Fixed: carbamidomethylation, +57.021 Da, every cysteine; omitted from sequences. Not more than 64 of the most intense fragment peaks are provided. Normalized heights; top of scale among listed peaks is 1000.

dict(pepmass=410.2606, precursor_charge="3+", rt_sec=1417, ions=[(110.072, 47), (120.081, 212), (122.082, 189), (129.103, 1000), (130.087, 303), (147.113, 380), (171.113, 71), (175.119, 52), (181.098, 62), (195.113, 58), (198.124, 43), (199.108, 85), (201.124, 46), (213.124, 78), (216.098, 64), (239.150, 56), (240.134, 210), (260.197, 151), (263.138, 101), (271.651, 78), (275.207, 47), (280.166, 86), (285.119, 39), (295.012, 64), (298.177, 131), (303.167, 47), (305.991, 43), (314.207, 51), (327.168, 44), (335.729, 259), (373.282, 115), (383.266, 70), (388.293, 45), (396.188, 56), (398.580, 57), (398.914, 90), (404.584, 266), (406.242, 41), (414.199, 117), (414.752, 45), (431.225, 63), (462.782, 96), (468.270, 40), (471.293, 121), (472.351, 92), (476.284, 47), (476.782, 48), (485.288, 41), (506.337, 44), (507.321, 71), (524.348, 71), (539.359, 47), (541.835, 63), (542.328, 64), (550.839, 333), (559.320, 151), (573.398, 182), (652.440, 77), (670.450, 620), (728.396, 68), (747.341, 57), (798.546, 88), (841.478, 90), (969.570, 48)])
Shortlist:
1. KSSQKPTVLIK, 99%
Modified residues: none
Formula: C55H101N15O16
Monoisotopic mass: 1227.7551 Da
Mass error: +4.0 ppm
Backbone bonds with an ion: 10 of 10
Protein: Cytoplasmic dynein 2 intermediate chain 2 (DYNC2I2, Q96EX3)
Protein positions: 467-477
Neutral mass: 1227.760 Da
Stretches of unproven order: none
Peak identities:
129.103 → y1-H2O
130.087 → y1-NH3
147.113 → y1
198.124 → b2-H2O
199.108 → b2-NH3
201.124 → internal TV
216.098 → internal SQ
260.197 → y2
271.651 → b5-NH3^2
280.166 → b5^2
298.177 → internal PTV
303.167 → b3
314.207 → internal TVL
335.729 → y6^2
373.282 → y3
404.584 → precursor-NH3^3
414.199 → b4-NH3
431.225 → b4
472.351 → y4
476.284 → b9-H2O^2
476.782 → b9-NH3^2
485.288 → b9^2
507.321 → y9^2
524.348 → internal PTVLI
541.835 → b10^2
542.328 → y10-NH3^2
550.839 → y10^2
559.320 → b5
573.398 → y5
652.440 → y6-H2O
670.450 → y6
798.546 → y7
969.570 → b9

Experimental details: Sample: Homo sapiens. Peptide fragmentation: HCD.